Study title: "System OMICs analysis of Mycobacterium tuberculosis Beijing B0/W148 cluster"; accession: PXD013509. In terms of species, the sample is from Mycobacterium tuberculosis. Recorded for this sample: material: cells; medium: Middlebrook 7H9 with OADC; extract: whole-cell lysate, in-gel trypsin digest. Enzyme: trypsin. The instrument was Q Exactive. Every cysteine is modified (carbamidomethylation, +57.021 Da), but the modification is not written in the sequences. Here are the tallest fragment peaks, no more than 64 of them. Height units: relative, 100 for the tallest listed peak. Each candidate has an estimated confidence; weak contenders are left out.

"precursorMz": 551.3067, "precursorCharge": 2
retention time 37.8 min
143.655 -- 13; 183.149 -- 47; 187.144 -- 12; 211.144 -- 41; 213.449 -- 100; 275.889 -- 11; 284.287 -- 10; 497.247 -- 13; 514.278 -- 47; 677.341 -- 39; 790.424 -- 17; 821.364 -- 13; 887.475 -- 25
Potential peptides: {"LTPLYPNQR": 0.99}
Calculated monoisotopic mass: 1100.5978 Da
Share of listed intensity explained: 39%
Bonds covered: 4 of 8
Source protein: Transcription termination factor Rho (rho, P9WHF3)
Residues: 314-322
Taxon: Mycobacterium tuberculosis
Measured neutral mass: 1100.599 Da
Order not fixed by the main ion series: L1-T2, P6-R9
Fragment assignments: 187.144 is a2 | 497.247 is y4-17 | 514.278 is y4 | 677.341 is y5 | 790.424 is y6 | 887.475 is y7